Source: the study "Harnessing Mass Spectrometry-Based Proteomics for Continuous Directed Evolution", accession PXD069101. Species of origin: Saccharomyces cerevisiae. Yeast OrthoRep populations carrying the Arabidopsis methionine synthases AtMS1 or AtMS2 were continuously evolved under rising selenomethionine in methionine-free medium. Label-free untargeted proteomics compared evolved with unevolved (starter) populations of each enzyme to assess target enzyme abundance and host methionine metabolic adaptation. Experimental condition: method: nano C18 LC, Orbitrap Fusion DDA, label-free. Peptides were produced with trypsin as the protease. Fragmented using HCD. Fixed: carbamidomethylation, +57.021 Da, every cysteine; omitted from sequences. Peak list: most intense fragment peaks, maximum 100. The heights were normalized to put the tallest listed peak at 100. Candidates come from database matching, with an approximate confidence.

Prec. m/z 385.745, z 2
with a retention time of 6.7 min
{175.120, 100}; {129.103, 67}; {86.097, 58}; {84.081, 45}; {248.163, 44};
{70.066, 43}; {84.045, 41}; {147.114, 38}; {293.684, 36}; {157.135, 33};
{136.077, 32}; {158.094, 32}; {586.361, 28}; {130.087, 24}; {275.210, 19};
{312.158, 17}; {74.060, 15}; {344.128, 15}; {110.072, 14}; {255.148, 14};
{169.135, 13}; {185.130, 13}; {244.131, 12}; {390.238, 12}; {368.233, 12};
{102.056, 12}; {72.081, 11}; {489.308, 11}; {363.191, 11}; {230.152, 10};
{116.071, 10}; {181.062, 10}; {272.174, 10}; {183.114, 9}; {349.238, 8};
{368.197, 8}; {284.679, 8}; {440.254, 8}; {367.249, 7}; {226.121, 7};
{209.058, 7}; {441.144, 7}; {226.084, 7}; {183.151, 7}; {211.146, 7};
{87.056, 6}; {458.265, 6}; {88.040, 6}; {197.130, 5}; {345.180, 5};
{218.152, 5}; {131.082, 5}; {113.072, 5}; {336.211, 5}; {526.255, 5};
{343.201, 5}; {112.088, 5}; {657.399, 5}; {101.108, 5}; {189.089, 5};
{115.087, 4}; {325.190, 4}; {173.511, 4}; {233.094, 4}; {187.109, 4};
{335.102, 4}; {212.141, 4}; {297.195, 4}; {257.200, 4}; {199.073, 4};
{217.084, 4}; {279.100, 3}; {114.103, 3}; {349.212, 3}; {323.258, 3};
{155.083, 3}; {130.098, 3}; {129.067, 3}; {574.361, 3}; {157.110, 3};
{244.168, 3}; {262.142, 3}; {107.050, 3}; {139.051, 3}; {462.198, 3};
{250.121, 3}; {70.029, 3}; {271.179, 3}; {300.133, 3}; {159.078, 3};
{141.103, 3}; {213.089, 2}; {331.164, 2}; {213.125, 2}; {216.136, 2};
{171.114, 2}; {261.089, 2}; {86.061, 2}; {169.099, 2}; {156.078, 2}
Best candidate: LAPVDKK (prob. 99%)
Formula: C35H63N9O10; Backbone bonds with an ion: 6 of 6; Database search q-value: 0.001; Source protein: Glutathione peroxidase-like peroxiredoxin HYR1 (HYR1, P40581); Protein positions: 7-13; Neutral mass: 769.475 Da; Residues the ladder does not order: none
Annotated peaks: 129.103: y1-H2O | 86.097: immonium L/I | 84.081: immonium K-NH3 | 70.066: immonium P | 147.114: y1 | 293.684: y5 2+ | 157.135: a2 | 586.361: y5 | 130.087: y1-NH3 | 275.210: y2 | 312.158: PVD internal | 185.130: b2 | 390.238: y3 | 72.081: immonium V | 489.308: y4 | 284.679: y5-H2O 2+ | 440.254: PVDK internal | 88.040: immonium D | 343.201: VDK internal | 657.399: y6 | 101.108: immonium K | 257.200: y2-H2O